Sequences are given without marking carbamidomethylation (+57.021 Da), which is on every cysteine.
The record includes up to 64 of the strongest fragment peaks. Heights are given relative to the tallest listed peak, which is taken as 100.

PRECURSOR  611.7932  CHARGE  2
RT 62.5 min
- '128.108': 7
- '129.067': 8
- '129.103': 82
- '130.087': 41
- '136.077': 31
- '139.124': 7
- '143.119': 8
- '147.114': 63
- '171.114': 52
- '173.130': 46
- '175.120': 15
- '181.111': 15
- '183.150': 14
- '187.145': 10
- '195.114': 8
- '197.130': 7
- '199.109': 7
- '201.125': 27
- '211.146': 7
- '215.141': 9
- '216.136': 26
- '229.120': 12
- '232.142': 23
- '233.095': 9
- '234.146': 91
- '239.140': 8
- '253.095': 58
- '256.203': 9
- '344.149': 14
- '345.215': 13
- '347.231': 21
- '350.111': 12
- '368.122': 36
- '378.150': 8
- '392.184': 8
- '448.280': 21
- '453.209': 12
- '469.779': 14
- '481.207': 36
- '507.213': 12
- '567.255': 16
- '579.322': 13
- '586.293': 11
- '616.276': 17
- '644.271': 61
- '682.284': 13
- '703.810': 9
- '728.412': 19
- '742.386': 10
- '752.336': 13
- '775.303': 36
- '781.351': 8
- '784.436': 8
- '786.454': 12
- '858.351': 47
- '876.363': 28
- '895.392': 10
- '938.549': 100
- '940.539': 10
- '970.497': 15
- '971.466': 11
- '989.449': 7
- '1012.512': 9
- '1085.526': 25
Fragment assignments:
147.114 → y1 +K
234.146 → y2 +S
347.231 → y3 +L
448.280 → y4 +T
579.322 → y5 +M
742.386 → y6 +Y
970.497 → y8 +DL
1085.526 → y9 +D
253.095 → b2 +HD
368.122 → b3 +D
481.207 → b4 +L
644.271 → b5 +Y
876.363 → b7 +MT
989.449 → b8 +L
129.103 → y1-18
130.087 → y1-17
216.136 → y2-18
350.111 → b3-18
858.351 → b7-18
453.209 → a4
616.276 → a5
173.130 → internal LS-28
187.145 → internal TL-28
197.130 → internal TL-18
201.125 → internal LS
215.141 → internal TL
229.120 → internal DL
233.095 → internal MT
344.149 → internal DDL
392.184 → internal DLY
507.213 → internal DDLY
136.077 → imm. Y
Peptide call: HDDLYMTLSK [near certain]
Modifications: none
Elemental formula: C53H83N13O18S
Error: +1.5 ppm
Explained intensity: 64%
Backbone bonds with an ion: 9 of 9
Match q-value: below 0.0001

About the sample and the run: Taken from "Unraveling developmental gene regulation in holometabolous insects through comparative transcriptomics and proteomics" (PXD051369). The sample analysed here came from Bombyx mori. Sample details: material: whole animal; time: egg, freshly laid (white); stage: egg. Digestion of the proteins employed trypsin. Fragmentation by HCD; spectra measured on Orbitrap Exploris 480.